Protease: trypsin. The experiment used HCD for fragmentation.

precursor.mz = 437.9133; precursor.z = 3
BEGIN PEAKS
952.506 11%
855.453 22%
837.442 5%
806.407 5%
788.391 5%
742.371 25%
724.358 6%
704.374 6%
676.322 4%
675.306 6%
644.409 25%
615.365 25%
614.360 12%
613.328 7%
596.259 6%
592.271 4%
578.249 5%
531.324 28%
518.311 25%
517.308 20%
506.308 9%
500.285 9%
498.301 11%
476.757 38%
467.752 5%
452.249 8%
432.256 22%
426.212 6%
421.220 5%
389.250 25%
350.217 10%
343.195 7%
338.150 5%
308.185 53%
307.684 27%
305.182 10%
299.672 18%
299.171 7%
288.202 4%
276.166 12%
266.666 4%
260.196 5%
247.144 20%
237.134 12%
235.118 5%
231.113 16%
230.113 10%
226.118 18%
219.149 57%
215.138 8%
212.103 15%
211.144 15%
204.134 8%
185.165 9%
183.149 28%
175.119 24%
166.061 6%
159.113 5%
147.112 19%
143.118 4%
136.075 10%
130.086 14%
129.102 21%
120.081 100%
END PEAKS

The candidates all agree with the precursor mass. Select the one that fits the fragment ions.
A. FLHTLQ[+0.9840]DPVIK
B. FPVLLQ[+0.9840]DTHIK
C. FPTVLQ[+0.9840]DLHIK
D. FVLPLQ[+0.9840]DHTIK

Option D.

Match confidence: secure, 99%
Ion assignments: 147.112 -> y1; 260.196 -> y2; 498.301 -> y4; 613.328 -> y5; 742.371 -> y6; 855.453 -> y7; 952.506 -> y8; 476.757 -> y8^2; 247.144 -> b2; 129.102 -> y1-18; 130.086 -> y1-17; 724.358 -> y6-18; 837.442 -> y7-18; 467.752 -> y8-18^2; 219.149 -> a2; 592.271 -> internal PLQ[+0.9840]DH; 120.081 -> immonium F